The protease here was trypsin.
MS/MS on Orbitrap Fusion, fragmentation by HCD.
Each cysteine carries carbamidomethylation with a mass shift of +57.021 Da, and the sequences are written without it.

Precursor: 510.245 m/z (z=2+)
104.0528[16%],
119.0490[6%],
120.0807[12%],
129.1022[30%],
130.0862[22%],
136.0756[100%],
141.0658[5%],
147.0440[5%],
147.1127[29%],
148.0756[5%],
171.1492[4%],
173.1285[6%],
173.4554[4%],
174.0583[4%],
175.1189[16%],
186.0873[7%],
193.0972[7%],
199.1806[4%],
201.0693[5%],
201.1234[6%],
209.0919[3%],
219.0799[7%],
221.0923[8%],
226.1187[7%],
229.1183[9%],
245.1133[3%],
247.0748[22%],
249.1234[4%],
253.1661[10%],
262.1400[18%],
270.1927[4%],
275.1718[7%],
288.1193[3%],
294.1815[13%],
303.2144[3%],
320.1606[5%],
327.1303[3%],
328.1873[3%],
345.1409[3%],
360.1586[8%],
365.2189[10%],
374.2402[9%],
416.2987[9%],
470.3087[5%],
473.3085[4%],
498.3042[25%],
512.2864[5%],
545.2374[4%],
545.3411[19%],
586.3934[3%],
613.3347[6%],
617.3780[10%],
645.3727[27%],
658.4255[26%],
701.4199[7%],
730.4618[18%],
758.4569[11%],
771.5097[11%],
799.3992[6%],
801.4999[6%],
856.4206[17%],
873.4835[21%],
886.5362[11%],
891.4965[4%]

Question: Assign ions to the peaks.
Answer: 120.0807 [imm(F)], 129.1022 [y1-H2O], 130.0862 [y1-NH3], 136.0756 [imm(Y)], 147.1127 [y1], 193.0972 [a2], 221.0923 [b2], 288.1193 [int. GET], 294.1815 [y2], 320.1606 [int. TFA], 345.1409 [int. GGET], 365.2189 [y3], 512.2864 [y4], 613.3347 [y5], 799.3992 [y7], 856.4206 [y8]

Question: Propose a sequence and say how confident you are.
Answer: YGGETFAFK, confident, 99%
Probable second peptide in the scan: MDILEIKR, charge 2, m/z 509.29; its peaks: 175.1189 [y1], 247.0748 [b2], 303.2144 [y2], 360.1586 [b3], 416.2987 [y3], 545.3411 [y4], 658.4255 [y5], 771.5097 [y6], 886.5362 [y7]